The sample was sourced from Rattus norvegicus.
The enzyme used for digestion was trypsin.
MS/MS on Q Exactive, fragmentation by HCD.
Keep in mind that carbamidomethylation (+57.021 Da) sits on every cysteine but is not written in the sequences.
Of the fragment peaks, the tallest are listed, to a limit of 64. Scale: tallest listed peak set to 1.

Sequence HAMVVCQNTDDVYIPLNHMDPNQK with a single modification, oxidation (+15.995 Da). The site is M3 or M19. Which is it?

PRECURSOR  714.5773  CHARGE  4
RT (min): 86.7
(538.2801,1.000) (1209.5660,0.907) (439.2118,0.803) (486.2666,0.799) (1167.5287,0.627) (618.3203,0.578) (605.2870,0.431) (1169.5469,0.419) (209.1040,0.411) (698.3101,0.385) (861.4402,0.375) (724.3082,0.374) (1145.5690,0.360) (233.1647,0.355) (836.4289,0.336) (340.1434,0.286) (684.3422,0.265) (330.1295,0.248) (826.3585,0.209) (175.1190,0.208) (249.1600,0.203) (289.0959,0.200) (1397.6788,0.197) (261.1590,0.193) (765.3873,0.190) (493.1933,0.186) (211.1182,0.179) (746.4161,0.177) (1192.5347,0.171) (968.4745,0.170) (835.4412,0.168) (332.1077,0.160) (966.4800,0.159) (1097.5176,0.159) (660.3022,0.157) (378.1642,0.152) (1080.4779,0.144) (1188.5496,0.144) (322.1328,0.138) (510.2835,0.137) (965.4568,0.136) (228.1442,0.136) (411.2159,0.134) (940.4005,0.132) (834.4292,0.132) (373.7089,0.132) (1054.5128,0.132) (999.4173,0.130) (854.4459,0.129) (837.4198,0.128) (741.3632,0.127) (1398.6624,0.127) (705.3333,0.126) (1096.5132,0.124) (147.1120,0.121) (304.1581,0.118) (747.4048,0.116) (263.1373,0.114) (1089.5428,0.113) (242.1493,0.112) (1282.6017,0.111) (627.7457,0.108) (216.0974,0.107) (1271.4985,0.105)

Ion evidence (b4 at 439.2118, b5 at 538.2801 and y10 at 1209.5660) fits M19, not M3. The residue carrying it is M19: HAMVVCQNTDDVYIPLNHM[+15.9949]DPNQK.

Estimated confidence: 99%
Peak labels: y1 at 147.1120, b2 at 209.1040, b3-H2O at 322.1328, DDV internal at 330.1295, TDD internal at 332.1077, b3 at 340.1434, DVY internal at 378.1642, a4 at 411.2159, b4 at 439.2118, y4 at 486.2666, DDVY internal at 493.1933, a5 at 510.2835, b5 at 538.2801, y10++ at 605.2870, b11-NH3++ at 627.7457, b6 at 698.3101, PLNHM[+15.9949]D internal at 724.3082, y10-CH4SO at 1145.5690, y10-NH3 at 1192.5347, y10 at 1209.5660
Further peaks fit a co-eluting peptide: ARPFPDGLAEDIDKGEVSAR [z=3] - y1 at 175.1190, b2 at 228.1442, y6 at 618.3203, b6 at 684.3422, b7 at 741.3632, y7 at 746.4161, b8 at 854.4459, y8 at 861.4402